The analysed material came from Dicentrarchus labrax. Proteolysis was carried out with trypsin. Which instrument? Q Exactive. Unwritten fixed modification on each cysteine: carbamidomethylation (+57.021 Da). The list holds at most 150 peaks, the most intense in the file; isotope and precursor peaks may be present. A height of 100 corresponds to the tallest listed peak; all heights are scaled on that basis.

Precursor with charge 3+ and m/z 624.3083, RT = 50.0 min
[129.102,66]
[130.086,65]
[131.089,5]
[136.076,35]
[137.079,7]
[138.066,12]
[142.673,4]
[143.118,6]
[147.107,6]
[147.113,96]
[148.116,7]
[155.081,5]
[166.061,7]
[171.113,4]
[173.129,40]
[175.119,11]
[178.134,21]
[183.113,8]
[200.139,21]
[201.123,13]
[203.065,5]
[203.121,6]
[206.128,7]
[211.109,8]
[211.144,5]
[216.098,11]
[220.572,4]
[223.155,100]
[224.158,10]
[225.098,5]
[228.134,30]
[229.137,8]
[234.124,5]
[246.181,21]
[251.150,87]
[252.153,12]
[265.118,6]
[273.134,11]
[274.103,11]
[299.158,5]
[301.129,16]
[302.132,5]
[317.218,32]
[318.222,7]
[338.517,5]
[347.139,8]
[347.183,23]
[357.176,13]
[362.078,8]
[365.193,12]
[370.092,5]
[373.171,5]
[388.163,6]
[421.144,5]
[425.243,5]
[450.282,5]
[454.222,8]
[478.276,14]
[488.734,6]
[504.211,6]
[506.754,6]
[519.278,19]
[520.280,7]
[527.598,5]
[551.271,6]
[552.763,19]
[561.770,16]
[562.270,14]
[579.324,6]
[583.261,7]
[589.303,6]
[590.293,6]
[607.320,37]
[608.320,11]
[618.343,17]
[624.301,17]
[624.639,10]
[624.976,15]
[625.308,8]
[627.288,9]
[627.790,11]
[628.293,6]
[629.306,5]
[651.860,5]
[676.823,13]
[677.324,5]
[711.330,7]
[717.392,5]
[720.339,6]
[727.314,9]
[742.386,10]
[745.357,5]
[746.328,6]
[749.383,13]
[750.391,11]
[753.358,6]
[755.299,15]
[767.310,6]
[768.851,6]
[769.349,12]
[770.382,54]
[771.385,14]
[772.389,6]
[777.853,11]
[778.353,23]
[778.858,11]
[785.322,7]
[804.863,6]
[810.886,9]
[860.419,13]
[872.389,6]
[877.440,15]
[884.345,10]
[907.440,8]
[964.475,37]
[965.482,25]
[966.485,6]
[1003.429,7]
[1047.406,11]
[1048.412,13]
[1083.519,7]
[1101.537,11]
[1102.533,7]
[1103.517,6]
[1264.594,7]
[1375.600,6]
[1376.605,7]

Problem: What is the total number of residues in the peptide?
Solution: The peptide has 16 residues.

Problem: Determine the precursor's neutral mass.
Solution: The m/z less the proton mass (1.00728), all multiplied by 3, is 1869.903 Da.

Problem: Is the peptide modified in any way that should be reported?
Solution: No, none to report.

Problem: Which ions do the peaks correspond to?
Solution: 147.113: y_1 | 246.181: y_2 | 317.218: y_3 | 519.278: y_5 | 618.343: y_6 | 749.383: y_7 | 877.440: y_8 | 964.475: y_9 | 1101.537: y_10 | 551.271: y_10++ | 1264.594: y_11 | 810.886: y_14++ | 251.150: b_2 | 365.193: b_3 | 478.276: b_4 | 607.320: b_5 | 770.382: b_6 | 907.440: b_7 | 454.222: b_7++ | 561.770: b_9++ | 627.288: b_10++ | 676.823: b_11++ | 720.339: b_12++ | 777.853: b_13++ | 129.102: y_1-H2O | 130.086: y_1-NH3 | 860.419: y_8-NH3 | 1083.519: y_10-H2O | 1376.605: y_12-NH3 | 745.357: y_13-NH3++ | 347.183: b_3-H2O | 589.303: b_5-H2O | 590.293: b_5-NH3 | 753.358: b_6-NH3 | 488.734: b_8-H2O++ | 552.763: b_9-H2O++ | 711.330: b_12-H2O++ | 768.851: b_13-H2O++ | 804.863: b_14-NH3++ | 223.155: a_2 | 450.282: a_4 | 579.324: a_5 | 742.386: a_6 | 143.118: internal AV-CO | 171.113: internal AV | 200.139: internal LN-CO | 203.065: internal SD | 216.098: internal SQ | 225.098: internal HS | 228.134: internal LN | 273.134: internal YH-CO | 274.103: internal SDA | 301.129: internal YH | 302.132: internal VSD | 347.139: internal SQM | 357.176: internal NLE | 373.171: internal VSDA | 388.163: internal YHS | 136.076: immonium Y | 131.089: y_1-NH3 isotope | 137.079: immonium Y isotope | 148.116: y_1 isotope | 224.158: a_2 isotope | 229.137: internal LN isotope | 252.153: b_2 isotope | 318.222: y_3 isotope | 520.280: y_5 isotope | 562.270: b_9++ isotope | 608.320: b_5 isotope | 627.790: b_10++ isotope | 628.293: b_10++ 2nd isotope | 677.324: b_11++ isotope | 750.391: y_7 isotope | 771.385: b_6 isotope | 772.389: b_6 2nd isotope | 965.482: y_9 isotope | 966.485: y_9 2nd isotope | 1102.533: y_10 isotope

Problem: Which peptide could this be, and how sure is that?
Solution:
#1 HLNLEYHSQMVSDAVK [0.99]

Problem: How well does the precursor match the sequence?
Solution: Compared with the calculated m/z (624.3087), the error amounts to -0.7 ppm.

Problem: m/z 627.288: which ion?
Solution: m/z 627.288 represents b_10++, namely the first 10 residues (HLNLEYHSQM), charge 2+.